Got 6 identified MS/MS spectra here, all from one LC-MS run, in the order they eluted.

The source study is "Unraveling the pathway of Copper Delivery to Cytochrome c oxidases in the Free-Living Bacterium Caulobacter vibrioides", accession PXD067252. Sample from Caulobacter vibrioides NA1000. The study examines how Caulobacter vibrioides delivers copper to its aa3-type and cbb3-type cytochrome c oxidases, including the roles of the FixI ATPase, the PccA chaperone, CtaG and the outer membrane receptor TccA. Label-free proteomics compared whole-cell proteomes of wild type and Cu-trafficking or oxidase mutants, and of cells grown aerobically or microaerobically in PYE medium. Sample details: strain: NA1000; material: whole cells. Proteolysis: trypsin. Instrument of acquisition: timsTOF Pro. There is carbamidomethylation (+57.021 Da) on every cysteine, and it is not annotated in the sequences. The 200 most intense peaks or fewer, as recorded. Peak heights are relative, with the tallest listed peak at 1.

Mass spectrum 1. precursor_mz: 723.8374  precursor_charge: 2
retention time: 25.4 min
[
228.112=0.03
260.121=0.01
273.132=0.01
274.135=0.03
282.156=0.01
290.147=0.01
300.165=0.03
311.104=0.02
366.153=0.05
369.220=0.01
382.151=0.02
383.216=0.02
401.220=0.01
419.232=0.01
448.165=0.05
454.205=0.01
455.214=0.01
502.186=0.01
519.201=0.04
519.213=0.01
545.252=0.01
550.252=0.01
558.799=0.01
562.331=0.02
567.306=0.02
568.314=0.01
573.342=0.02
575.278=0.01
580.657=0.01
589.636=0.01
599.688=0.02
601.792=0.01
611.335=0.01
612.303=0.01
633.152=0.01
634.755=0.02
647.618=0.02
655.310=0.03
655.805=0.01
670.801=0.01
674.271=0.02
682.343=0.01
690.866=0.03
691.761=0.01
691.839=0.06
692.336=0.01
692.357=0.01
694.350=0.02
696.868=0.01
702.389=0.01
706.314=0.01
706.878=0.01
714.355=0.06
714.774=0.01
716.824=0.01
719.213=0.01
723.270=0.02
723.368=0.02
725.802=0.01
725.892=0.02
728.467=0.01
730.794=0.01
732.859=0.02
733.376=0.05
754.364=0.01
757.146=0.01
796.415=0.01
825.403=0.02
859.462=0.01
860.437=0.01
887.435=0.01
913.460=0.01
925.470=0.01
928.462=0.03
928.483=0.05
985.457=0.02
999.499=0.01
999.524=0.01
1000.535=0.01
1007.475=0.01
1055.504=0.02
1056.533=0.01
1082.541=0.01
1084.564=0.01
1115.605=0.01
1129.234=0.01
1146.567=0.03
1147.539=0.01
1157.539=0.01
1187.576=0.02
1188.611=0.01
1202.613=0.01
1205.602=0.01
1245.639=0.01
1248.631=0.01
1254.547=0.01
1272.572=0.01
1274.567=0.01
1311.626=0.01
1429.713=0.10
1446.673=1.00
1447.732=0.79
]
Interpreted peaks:
290.15 y2
573.34 y5
702.39 y6
928.48 y8
999.52 y9
1146.57 y10
655.31 y11^2
448.17 b3
519.20 b4
1157.54 b10
1272.57 b11
1254.55 b11-H2O
273.13 a2
691.84 precursor-CH4SO^2
1446.67 precursor
692.34 precursor-CH4SO^2 iso1
Candidate sequences:
1. HYM(+15.99)APEEALVDR | 0.90
Mass error: -0.5 ppm
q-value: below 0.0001
Source protein: Catalase-peroxidase (katG, O31066)
Protein's organism: Caulobacter vibrioides
Neutral mass: 1445.660 Da

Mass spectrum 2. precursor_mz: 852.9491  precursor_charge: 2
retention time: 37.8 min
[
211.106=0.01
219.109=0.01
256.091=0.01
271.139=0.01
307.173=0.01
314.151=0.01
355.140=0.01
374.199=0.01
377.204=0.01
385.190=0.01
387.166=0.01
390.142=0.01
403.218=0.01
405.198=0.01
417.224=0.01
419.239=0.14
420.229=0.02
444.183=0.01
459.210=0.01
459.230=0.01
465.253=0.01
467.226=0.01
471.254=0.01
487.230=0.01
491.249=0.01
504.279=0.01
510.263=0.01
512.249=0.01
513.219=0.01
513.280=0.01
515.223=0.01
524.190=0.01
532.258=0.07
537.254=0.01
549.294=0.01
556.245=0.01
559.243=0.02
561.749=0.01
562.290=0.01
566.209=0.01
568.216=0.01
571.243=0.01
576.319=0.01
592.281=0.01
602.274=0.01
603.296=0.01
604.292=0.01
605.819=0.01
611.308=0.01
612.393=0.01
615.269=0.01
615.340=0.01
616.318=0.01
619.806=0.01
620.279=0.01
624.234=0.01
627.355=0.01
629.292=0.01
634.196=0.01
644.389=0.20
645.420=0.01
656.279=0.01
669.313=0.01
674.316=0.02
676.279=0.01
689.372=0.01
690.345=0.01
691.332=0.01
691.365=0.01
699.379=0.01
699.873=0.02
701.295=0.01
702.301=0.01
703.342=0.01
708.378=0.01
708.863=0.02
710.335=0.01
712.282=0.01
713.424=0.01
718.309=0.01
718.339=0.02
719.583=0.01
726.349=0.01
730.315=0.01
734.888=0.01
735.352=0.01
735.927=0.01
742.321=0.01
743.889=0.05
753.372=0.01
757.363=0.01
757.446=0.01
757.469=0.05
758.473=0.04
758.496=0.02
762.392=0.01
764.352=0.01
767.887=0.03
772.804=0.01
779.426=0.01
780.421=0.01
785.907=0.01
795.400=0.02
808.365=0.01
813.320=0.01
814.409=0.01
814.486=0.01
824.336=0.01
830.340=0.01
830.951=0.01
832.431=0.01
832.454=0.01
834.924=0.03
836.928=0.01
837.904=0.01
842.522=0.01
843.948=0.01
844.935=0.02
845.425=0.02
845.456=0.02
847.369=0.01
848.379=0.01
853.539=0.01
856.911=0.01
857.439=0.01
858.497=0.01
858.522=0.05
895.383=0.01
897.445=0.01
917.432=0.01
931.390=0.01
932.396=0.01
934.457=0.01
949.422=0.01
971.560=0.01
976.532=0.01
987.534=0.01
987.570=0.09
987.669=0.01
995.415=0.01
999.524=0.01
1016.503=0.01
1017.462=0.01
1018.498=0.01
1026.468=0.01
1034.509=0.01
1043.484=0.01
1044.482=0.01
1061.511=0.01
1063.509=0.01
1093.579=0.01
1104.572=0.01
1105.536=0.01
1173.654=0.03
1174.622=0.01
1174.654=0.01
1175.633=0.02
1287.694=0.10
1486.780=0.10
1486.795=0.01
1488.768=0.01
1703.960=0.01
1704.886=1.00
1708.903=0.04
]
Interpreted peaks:
419.24 y3
644.39 y5
757.47 y6
858.52 y7
987.57 y8
1173.65 y9
1287.69 y10
708.38 y11^2
1486.78 y12
743.89 y12^2
779.43 y13^2
532.26 b5
718.34 b6
847.37 b7
1061.51 b9
627.36 y5-NH3
699.38 y11-H2O^2
699.87 y11-NH3^2
734.89 y12-H2O^2
515.22 b5-NH3
701.30 b6-NH3
830.34 b7-NH3
931.39 b8-NH3
1043.48 b9-H2O
1044.48 b9-NH3
843.95 precursor-H2O^2
1704.89 precursor
271.14 internal-AAQ
758.47 y6 iso1
848.38 b7 iso1
932.40 b8-NH3 iso1
1174.65 y9 iso1
Candidate sequences:
1. FAAQNWETLPKPFR | 0.99
Mass error: +3.1 ppm
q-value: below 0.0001
Source protein: Histidine--tRNA ligase (hisS, Q9A2P3)
Protein's organism: Caulobacter vibrioides
Neutral mass: 1703.884 Da

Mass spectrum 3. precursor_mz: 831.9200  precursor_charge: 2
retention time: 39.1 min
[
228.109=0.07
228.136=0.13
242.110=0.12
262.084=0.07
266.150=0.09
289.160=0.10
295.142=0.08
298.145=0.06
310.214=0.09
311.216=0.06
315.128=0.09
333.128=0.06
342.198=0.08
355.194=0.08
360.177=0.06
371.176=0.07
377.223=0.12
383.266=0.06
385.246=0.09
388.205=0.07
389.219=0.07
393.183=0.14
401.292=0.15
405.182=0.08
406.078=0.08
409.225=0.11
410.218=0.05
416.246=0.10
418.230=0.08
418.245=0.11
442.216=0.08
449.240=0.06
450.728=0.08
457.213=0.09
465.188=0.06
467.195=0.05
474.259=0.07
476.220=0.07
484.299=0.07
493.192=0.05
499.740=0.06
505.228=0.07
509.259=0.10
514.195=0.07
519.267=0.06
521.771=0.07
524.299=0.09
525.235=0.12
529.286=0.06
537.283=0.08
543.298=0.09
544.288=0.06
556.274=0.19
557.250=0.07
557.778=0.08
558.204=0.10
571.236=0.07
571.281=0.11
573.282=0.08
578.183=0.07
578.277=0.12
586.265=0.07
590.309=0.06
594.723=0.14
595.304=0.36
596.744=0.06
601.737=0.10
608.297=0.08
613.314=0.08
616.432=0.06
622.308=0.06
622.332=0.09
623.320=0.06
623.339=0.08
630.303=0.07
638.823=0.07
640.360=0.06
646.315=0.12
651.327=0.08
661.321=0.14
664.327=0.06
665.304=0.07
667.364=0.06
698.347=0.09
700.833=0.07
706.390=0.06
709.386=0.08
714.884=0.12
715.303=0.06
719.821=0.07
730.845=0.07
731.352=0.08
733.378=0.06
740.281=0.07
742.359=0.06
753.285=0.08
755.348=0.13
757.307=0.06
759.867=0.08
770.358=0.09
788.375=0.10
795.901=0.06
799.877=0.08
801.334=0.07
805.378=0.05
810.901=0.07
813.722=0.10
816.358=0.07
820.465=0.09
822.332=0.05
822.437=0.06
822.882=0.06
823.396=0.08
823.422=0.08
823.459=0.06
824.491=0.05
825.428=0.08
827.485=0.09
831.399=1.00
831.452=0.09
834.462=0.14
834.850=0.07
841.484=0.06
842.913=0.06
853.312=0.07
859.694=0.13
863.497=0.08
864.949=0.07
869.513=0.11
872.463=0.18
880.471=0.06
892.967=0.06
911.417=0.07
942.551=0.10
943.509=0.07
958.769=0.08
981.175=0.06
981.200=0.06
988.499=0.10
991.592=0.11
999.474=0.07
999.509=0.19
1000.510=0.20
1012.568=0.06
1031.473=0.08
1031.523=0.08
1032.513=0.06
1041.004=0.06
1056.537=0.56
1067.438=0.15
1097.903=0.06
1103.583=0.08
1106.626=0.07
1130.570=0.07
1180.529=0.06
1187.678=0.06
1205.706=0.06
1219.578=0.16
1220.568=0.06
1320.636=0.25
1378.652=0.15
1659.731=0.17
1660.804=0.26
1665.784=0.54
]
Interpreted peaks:
409.23 y3
595.30 y4
999.51 y8
1056.54 y9
1219.58 y10
1320.64 y11
664.33 b7
578.28 y4-NH3
730.85 y13-H2O^2
731.35 y13-NH3^2
646.32 b7-H2O
823.40 precursor-NH3^2
1000.51 y8 iso1
Candidate sequences:
1. LASATYGGAYLWYAR | 0.90
Mass error: +3.2 ppm
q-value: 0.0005
Source protein: Vegetatible incompatibility protein HET-E-1 (CCNA_00326, A0A0H3C517)
Protein's organism: Caulobacter vibrioides
Neutral mass: 1661.825 Da

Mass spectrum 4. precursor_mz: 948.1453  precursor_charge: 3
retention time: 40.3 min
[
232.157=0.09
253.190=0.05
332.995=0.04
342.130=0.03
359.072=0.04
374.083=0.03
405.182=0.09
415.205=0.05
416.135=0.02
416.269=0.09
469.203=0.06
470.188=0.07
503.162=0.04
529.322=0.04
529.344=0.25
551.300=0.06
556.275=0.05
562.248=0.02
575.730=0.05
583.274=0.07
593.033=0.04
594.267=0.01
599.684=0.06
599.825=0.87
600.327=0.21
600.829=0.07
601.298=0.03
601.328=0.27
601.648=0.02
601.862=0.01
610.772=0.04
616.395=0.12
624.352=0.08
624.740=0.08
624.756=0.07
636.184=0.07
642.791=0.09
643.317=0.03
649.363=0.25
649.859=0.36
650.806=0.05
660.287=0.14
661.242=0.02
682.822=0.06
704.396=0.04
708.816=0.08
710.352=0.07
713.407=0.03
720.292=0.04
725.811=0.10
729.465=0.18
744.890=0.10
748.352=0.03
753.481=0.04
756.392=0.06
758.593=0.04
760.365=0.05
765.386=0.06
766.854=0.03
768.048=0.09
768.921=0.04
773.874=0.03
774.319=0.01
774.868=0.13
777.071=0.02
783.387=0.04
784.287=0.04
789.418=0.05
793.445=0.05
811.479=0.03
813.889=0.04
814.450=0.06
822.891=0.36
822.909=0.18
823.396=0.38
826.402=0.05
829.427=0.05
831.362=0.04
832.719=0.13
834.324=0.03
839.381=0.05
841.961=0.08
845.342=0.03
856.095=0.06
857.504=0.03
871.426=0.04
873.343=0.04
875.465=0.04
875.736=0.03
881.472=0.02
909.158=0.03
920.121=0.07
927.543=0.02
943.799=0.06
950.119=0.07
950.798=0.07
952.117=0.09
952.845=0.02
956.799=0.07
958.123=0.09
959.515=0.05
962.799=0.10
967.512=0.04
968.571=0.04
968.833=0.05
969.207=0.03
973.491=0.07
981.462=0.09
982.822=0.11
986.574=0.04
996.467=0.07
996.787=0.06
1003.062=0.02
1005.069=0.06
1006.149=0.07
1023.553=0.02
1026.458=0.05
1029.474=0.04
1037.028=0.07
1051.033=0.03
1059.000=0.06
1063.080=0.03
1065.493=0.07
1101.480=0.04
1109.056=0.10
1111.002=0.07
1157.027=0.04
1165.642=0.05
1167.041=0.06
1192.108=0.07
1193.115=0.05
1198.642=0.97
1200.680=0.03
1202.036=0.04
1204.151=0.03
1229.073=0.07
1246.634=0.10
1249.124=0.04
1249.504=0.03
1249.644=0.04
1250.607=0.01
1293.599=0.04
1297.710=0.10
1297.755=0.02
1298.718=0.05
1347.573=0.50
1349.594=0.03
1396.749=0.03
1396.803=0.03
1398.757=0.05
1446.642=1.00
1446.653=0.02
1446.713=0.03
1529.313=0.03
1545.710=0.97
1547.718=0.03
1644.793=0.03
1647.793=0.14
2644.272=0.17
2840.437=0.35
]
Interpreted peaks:
529.34 y5
729.47 y7
986.57 y9
551.30 y10^2
1198.64 y11
599.83 y11^2
1297.71 y12
649.36 y12^2
1249.12 y22^2
2644.27 y23
834.32 b7
1347.57 b11
1446.64 b12
1545.71 b13
1644.79 b14
822.89 b14^2
871.43 b15^2
813.89 b14-H2O^2
342.13 internal-PDE
470.19 internal-PDEQ
503.16 internal-EEDE
583.27 internal-PDEQL
600.33 y11^2 iso1
600.83 y11^2 iso2
649.86 y12^2 iso1
823.40 b14^2 iso1
1298.72 y12 iso1
Candidate sequences:
1. VVM(+15.99)DEEDERVEVVVPDEQLSLAIGR | 0.90
Mass error: +2.6 ppm
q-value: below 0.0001
Source protein: Transcription termination/antitermination protein NusA (nusA, A0A0H3C3M7)
Protein's organism: Caulobacter vibrioides
Neutral mass: 2841.414 Da

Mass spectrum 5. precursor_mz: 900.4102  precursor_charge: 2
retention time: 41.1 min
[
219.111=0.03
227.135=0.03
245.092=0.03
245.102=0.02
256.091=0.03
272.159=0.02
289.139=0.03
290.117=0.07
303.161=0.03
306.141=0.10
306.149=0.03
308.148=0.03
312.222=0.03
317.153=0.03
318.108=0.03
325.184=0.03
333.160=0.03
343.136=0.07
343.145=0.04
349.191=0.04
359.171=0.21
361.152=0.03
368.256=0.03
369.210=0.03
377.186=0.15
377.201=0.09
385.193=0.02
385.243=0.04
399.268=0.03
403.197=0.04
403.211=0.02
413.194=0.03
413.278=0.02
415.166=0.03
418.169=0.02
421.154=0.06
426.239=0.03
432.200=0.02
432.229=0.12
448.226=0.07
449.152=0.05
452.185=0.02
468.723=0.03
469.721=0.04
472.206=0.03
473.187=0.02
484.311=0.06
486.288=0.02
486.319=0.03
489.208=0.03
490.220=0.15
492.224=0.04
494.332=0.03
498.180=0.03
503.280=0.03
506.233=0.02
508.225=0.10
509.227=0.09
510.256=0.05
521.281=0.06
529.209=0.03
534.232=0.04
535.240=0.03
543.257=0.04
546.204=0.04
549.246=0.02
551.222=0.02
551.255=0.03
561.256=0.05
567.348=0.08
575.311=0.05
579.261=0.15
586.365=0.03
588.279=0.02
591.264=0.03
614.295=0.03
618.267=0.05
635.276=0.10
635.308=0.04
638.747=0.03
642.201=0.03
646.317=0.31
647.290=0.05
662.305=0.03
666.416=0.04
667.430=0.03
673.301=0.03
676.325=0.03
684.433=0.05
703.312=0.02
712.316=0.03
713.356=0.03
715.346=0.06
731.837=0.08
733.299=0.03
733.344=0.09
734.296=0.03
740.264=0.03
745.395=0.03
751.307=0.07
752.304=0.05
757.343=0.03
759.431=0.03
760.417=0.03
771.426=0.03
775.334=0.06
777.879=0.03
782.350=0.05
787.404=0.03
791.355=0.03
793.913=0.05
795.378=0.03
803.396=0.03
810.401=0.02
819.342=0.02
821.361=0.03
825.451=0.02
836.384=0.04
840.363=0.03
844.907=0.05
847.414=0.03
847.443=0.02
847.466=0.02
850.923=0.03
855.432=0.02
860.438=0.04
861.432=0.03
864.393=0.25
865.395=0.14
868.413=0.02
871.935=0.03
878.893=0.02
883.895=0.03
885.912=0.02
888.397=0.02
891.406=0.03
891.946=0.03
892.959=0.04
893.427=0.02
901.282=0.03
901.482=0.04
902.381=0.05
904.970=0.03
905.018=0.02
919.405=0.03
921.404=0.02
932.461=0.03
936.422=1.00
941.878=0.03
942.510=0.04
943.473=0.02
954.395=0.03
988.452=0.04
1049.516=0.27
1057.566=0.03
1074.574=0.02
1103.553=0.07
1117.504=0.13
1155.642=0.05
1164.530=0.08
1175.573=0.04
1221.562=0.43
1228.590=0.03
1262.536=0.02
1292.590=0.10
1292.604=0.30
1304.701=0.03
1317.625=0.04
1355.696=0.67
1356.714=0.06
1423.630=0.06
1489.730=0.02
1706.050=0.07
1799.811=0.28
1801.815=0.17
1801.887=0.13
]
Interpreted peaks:
377.20 y3
506.23 y4
635.28 y5
782.35 y6
936.42 y8
468.72 y8^2
1049.52 y9
1164.53 y10
1221.56 y11
1292.59 y12
712.32 y13^2
791.36 y15^2
219.11 b2
306.14 b3
377.19 b4
508.23 b5
579.26 b6
751.31 b8
864.39 b9
1423.63 b14
289.14 y2-NH3
489.21 y4-NH3
821.36 y7-H2O
919.41 y8-NH3
703.31 y13-H2O^2
359.17 b4-H2O
490.22 b5-H2O
561.26 b6-H2O
618.27 b7-H2O
733.30 b8-H2O
349.19 a4
891.41 precursor-H2O^2
1799.81 precursor
290.12 internal-SAM
361.15 internal-ASAM
734.30 b8-H2O iso1
752.30 b8 iso1
865.40 b9 iso1
Candidate sequences:
1. FASAMAGDLPGFEEAMR | 0.99
Mass error: +2.2 ppm
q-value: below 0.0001
Source protein: DUF2239 domain-containing protein (CCNA_02103, A0A0H3C9I6)
Protein's organism: Caulobacter vibrioides
Neutral mass: 1798.806 Da
Looks chimeric with: VLVTATVEENVPGWMR [z=2] - b4 413.28, b5 484.31, y5 646.32, b7 684.43, b9 942.51, y9 1117.50, y11 1317.63

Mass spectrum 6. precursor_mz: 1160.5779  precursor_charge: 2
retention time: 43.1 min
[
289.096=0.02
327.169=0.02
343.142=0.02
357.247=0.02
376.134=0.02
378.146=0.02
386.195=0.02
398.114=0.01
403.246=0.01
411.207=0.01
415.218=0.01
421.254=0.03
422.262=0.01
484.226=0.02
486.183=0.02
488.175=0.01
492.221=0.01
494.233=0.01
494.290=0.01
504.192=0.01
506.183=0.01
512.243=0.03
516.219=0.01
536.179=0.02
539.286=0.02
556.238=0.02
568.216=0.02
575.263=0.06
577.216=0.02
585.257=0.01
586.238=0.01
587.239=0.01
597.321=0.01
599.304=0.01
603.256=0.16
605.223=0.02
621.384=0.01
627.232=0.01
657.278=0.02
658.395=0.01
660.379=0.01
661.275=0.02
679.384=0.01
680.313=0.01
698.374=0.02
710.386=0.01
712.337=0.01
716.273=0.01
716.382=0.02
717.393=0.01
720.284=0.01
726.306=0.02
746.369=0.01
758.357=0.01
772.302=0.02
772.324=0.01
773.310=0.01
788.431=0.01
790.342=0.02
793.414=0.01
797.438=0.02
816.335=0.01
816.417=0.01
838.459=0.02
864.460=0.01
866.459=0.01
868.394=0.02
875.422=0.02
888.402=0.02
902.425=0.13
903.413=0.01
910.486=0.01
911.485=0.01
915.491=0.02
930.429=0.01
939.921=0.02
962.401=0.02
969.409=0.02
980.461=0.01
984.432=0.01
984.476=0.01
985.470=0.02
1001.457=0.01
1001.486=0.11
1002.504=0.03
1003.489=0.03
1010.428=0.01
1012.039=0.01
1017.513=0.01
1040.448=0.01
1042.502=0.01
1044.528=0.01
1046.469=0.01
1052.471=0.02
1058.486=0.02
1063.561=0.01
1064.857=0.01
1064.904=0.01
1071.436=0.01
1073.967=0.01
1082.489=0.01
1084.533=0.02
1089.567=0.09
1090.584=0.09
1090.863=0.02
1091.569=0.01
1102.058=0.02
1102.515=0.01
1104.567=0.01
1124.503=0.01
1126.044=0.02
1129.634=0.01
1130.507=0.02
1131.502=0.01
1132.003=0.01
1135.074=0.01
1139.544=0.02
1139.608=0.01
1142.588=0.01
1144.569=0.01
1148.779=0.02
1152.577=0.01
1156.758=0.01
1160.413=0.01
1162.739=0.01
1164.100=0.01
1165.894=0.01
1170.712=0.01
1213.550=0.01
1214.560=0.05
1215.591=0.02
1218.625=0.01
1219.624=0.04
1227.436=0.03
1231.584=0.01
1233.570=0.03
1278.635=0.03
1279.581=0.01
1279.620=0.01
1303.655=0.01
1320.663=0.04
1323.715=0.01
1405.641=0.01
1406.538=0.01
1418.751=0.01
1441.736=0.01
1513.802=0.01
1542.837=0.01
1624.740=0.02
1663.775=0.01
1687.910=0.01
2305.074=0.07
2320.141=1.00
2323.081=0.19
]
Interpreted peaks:
421.25 y3
621.38 y5
793.41 y7
864.46 y8
1089.57 y10
1218.63 y11
1418.75 y13
289.10 b3
376.13 b4
504.19 b5
603.26 b6
902.43 b8
1001.49 b9
1102.52 b10
1231.58 b11
403.25 y3-H2O
660.38 y6-H2O
1513.80 y14-H2O
486.18 b5-H2O
585.26 b6-H2O
586.24 b6-NH3
772.30 b7-NH3
984.48 b9-NH3
1084.53 b10-H2O
1213.55 b11-H2O
1214.56 b11-NH3
1624.74 b15-H2O
575.26 a6
2320.14 precursor
556.24 internal-PQADGS
773.31 b7-NH3 iso1
Candidate sequences:
1. GCASQVWLVTEPQADGSIVFR | 0.99
Mass error: +4.1 ppm
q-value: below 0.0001
Source protein: Cysteine desulfurase subunit SufE (sufE, A0A0H3C7C1)
Protein's organism: Caulobacter vibrioides
Neutral mass: 2319.141 Da